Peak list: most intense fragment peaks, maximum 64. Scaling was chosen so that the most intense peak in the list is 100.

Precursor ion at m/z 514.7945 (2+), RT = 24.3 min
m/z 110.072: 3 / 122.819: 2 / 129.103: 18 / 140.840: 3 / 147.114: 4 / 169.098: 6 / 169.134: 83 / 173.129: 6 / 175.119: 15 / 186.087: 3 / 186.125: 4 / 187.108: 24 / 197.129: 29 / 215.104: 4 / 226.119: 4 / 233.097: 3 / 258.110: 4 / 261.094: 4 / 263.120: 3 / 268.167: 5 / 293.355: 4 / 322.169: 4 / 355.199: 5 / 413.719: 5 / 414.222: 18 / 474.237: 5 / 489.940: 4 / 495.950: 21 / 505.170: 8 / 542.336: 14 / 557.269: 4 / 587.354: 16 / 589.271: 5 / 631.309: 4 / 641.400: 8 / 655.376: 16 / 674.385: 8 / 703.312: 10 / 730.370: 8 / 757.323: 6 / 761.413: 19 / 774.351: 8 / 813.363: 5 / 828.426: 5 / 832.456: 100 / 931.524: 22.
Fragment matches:
175.119 → y1
587.354 → y5
674.385 → y6
761.413 → y7
832.456 → y8
931.524 → y9
197.129 → b2
268.167 → b3
355.199 → b4
169.134 → a2
Possible sequences:
  PVASSPITTR | very strong, 99%
Modified residues: none | Theoretical neutral mass: 1027.5662 Da | Matched intensity: 54% | From protein: Cell division cycle protein 20 homolog B (CDC20B, Q86Y33) | Protein positions: 67-76 | Precursor neutral mass: 1027.574 Da

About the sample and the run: Derived from Homo sapiens. Fragmented using HCD.